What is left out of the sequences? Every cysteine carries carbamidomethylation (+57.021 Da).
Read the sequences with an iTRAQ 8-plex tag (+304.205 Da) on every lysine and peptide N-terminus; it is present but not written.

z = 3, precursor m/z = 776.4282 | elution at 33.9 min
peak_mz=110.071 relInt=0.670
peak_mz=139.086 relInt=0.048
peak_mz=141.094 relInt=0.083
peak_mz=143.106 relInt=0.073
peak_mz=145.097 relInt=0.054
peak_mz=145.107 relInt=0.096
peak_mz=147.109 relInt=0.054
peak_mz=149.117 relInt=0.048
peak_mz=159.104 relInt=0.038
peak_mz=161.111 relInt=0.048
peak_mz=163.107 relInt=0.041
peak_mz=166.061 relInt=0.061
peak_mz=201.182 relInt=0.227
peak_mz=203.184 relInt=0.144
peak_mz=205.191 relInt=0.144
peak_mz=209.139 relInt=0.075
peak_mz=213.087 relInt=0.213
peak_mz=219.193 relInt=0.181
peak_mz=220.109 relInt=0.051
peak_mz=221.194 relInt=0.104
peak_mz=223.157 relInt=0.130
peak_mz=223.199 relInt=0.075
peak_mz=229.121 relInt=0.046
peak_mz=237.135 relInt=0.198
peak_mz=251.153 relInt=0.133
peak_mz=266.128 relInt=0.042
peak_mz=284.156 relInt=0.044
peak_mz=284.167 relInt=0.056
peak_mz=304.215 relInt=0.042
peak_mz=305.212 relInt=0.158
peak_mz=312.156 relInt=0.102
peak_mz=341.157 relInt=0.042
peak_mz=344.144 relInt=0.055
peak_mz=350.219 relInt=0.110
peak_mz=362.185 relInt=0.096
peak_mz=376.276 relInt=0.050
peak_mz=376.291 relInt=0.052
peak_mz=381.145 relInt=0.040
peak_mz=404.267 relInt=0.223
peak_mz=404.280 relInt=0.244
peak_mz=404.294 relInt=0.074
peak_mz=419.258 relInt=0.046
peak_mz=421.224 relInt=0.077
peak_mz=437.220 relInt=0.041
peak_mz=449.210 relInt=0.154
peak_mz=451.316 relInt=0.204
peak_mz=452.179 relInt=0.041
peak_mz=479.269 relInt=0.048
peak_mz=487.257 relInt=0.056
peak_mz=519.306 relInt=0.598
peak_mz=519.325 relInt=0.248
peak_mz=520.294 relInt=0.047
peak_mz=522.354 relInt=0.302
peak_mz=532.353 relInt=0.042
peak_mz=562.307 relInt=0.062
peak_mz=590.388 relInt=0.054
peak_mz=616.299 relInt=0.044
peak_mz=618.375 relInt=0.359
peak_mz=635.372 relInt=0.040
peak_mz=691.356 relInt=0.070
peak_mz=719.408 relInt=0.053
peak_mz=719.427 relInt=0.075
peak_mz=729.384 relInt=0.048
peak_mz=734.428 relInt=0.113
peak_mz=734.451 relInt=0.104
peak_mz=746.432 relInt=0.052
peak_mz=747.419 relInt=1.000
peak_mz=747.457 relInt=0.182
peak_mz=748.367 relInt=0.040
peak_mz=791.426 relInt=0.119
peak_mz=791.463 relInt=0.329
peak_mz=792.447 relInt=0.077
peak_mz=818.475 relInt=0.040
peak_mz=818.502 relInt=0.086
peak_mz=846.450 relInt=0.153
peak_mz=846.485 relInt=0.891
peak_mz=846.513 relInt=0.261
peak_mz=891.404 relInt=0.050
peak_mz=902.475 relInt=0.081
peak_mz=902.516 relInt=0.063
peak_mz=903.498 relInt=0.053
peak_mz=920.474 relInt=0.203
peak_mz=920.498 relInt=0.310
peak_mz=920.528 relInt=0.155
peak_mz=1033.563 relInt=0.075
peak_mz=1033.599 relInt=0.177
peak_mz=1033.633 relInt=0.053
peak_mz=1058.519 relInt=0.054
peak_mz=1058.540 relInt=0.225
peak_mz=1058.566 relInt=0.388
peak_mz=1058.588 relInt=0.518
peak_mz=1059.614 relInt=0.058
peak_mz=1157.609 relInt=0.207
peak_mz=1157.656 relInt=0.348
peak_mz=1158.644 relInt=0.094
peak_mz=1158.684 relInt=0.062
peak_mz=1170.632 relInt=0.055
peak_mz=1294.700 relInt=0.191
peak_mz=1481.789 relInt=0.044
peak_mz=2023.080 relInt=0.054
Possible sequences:
* VDVEVPDVHIEGPDAK, high
Precursor mass error: -0.1 ppm | Matched intensity: 51% | Bonds covered: 13 of 15 | From protein: AHNAK nucleoprotein (AHNAK, A0ABI8ARF9) | Residues whose order the peaks leave open: P6-D7, P13-D14
Peaks accounted for: imm H (110.071); int. VH-CO (209.139); int. PD (213.087); int. VH (237.135); intact tag (305.212); int. VPD (312.156); int. DVE (344.144); int. VHI (350.219); a(1) (376.291); b(1) (404.280); int. PDVH (449.210); y(1) (451.316); b(2) (519.306); y(2) (522.354); a(3) (590.388); b(3) (618.375); a(4) (719.427); y(4) (734.428); b(4) (747.419); y(5) (791.463); y(13)-H2O^2 (846.450); b(5) (846.485); y(6)-H2O (902.475); y(6) (920.498); b(7) (1058.566); y(8) (1170.632); b(9) (1294.700); y(11) (1481.789)

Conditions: organism=Felis catus. Cleavage enzyme: trypsin. The instrument was TripleTOF 5600.